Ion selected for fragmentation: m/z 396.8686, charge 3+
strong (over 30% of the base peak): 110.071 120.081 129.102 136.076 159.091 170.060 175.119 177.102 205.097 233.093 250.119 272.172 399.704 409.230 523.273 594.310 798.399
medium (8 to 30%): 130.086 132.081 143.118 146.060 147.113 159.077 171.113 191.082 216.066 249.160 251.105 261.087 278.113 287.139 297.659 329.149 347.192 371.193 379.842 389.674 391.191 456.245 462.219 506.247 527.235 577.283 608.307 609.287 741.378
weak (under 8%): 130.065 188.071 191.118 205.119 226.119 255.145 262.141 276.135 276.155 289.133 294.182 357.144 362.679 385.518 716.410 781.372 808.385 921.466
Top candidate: NYLGFANHPR
ID confidence: almost certain
Also possible: none in contention
PTMs: none | Theoretical neutral mass: 1187.5836 Da | Explained intensity: 68% | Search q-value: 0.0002 | Neutral mass: 1187.584 Da | Specificity: one end was not made by the enzyme | Order not fixed by the main ion series: N1-Y2
Peak identities: 175.119 y1; 272.172 y2; 409.230 y3; 205.119 y3^2; 523.273 y4; 262.141 y4^2; 594.310 y5; 297.659 y5^2; 741.378 y6; 371.193 y6^2; 798.399 y7; 399.704 y7^2; 456.245 y8^2; 278.113 b2; 255.145 y2-NH3; 506.247 y4-NH3; 362.679 y6-NH3^2; 781.372 y7-NH3; 261.087 b2-NH3; 250.119 a2; 143.118 LG-CO internal; 171.113 LG internal; 177.102 GF-CO internal; 205.097 GF internal; 276.135 GFA internal; 110.071 imm H; 120.081 imm F; 136.076 imm Y

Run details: The sample was digested using trypsin. Spectra were acquired by HCD fragmentation; the instrument was Orbitrap Exploris 480.